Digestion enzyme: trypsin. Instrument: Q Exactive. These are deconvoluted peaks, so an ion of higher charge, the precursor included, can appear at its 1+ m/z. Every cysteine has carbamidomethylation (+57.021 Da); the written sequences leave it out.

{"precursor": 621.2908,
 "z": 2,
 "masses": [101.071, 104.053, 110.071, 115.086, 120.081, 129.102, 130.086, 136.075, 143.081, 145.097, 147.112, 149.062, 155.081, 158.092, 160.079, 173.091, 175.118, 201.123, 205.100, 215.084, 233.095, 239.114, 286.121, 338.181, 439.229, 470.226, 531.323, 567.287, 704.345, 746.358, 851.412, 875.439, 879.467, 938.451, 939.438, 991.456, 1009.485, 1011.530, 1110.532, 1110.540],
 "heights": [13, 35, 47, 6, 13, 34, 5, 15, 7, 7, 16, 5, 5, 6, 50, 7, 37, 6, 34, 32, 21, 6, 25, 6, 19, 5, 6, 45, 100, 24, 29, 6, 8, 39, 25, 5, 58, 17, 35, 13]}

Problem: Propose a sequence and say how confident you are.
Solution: MTASFHQTYR
How sure: 99%

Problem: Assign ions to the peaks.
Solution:
101.071  Q immonium
104.053  M immonium
110.071  H immonium
120.081  F immonium
136.075  Y immonium
145.097  int TA-CO
155.081  int TA-H2O
158.092  y1-NH3
173.091  int TA
175.118  y1
205.100  a2
215.084  b2-H2O
233.095  b2
286.121  b3-H2O
338.181  y2
439.229  y3
567.287  y4
704.345  y5
851.412  y6
938.451  y7
1009.485  y8
1110.532  y9

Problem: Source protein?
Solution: Perforin-1 (PRF1, P14222), residues 288 to 297.

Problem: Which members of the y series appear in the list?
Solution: y1, y2, y3, y4, y5, y6, y7, y8 and y9.

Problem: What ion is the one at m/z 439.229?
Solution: Ion: y3. m/z: 439.229. Corresponds to the last 3 residues (TYR), charge 1+.